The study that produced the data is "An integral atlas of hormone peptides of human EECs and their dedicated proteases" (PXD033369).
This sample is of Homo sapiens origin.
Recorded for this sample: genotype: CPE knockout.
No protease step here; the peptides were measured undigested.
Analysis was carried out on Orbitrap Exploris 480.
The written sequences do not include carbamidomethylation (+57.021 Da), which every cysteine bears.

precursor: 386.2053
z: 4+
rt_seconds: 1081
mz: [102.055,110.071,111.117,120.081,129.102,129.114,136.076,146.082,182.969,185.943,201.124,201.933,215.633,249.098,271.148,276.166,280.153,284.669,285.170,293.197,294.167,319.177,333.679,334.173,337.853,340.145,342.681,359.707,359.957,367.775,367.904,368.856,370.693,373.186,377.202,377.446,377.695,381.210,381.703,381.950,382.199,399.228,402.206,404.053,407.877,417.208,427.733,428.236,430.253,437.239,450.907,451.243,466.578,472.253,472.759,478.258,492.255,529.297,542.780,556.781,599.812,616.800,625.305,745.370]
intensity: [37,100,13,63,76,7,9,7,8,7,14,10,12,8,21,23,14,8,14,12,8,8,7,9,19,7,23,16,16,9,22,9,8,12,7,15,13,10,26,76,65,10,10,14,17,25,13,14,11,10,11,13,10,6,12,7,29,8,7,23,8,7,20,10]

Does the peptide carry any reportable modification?
Yes, the peptide carries amidation on the C-terminus.

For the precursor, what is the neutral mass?
Computed: 1540.792 Da. Method: (m/z − 1.00728) × 4.

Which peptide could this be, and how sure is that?
HRFKDLGEEHFK-[Amidated]
How sure: 0.99
Next best: none in contention

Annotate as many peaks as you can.
102.055: E immonium; 110.071: H immonium; 120.081: F immonium; 129.102: y(1)-NH3; 129.114: R immonium; 215.633: y(3)++; 271.148: y(4)-H2O++; 276.166: y(2)-NH3; 280.153: y(4)++; 285.170: b(4)++; 293.197: y(2); 294.167: b(2); 333.679: b(5)-H2O++; 334.173: b(5)-NH3++; 342.681: b(5)++; 373.186: y(6)++; 381.703: precursor-H2O++++; 381.950: precursor-NH3++++; 382.199: precursor-NH3++++ iso1; 399.228: b(6)++; 417.208: b(10)+++; 427.733: b(7)++; 430.253: y(3); 492.255: b(8)++; 542.780: y(9)-NH3++; 556.781: b(9)++; 616.800: b(10)-NH3++; 625.305: b(10)++; 745.370: y(6)

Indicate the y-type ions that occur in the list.
y2, y3, y4 and y6.